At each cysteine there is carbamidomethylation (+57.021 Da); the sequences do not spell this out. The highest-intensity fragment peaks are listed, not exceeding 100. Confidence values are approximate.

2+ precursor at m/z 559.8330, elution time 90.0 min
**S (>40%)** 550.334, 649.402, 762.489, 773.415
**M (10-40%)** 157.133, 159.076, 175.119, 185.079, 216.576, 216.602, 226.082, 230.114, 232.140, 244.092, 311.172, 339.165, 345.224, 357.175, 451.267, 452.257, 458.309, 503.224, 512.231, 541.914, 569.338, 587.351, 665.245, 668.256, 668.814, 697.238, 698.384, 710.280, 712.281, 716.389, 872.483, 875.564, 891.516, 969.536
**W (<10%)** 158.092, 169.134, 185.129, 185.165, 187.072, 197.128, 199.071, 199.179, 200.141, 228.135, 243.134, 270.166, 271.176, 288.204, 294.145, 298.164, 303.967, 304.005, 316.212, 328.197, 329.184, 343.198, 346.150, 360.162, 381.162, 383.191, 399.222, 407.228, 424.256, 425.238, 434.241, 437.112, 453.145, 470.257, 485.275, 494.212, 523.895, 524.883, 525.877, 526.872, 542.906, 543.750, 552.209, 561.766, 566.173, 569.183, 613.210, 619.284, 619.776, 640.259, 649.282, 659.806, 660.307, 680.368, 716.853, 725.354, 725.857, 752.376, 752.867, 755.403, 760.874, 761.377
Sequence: ENLLVVYLR - 0.99
PTMs: none
Calculated monoisotopic mass: 1117.6495 Da
Precursor mass error: +1.7 ppm
Share of listed intensity explained: 31%
Backbone bonds with an ion: 7 of 8
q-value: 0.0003
Protein: Pleckstrin homology domain-containing family B member 1 isoform 1 (plekhb1, X1WF09)
Protein's organism: Danio rerio
Precursor neutral mass: 1117.651 Da
Peak assignments:
158.09	y1-NH3
175.12	y1
226.08	b2-H2O
244.09	b2
271.18	y2-NH3
288.20	y2
329.18	a3
339.17	b3-H2O
357.18	b3
434.24	y3-NH3
451.27	y3
452.26	b4-H2O
470.26	b4
550.33	y4
569.34	b5
649.40	y5
762.49	y6
875.56	y7

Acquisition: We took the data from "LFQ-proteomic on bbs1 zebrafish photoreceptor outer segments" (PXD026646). Organism: Danio rerio. Recorded for this sample: material: photoreceptor outer segments (retina); genotype: wild type sibling; time: adult, 5 months; extract: sucrose gradient enriched outer segments. Enzyme: trypsin. Data were collected with HCD fragmentation on Q Exactive HF.